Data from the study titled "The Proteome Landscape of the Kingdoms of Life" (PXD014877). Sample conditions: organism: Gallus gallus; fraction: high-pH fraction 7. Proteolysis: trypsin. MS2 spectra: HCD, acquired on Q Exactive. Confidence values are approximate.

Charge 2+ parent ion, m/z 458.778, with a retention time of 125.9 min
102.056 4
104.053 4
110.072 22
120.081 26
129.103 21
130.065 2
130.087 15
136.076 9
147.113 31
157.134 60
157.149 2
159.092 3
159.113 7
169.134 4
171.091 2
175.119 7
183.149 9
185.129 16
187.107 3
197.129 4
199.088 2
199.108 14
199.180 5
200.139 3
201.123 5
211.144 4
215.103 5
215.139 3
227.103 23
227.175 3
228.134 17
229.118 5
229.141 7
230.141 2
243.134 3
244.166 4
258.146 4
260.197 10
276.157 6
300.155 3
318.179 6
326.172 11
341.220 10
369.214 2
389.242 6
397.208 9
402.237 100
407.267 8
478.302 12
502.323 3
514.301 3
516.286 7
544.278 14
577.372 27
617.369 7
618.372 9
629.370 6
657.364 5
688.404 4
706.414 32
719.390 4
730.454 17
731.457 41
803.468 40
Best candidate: IPEVAFLK
Assignment confidence: confident, 98%
Modifications: none
Molecular formula: C45H73N9O11
Theoretical neutral mass: 915.5430 Da
Order not shown by the fragments: none
Ion assignments:
m/z 102.056: Imm-E
m/z 120.081: Imm-F
m/z 129.103: y1-H2O
m/z 130.087: y1-NH3
m/z 147.113: y1
m/z 183.149: a2
m/z 199.108: internal PE-CO
m/z 201.123: internal EV-CO
m/z 211.144: b2
m/z 227.103: internal PE
m/z 229.118: internal EV
m/z 260.197: y2
m/z 300.155: internal EVA
m/z 318.179: internal VAF
m/z 326.172: internal PEV
m/z 397.208: internal PEVA
m/z 402.237: y7(2+)
m/z 407.267: y3
m/z 478.302: y4
m/z 544.278: internal PEVAF
m/z 577.372: y5
m/z 629.370: a6
m/z 657.364: b6
m/z 688.404: y6-H2O
m/z 706.414: y6
m/z 803.468: y7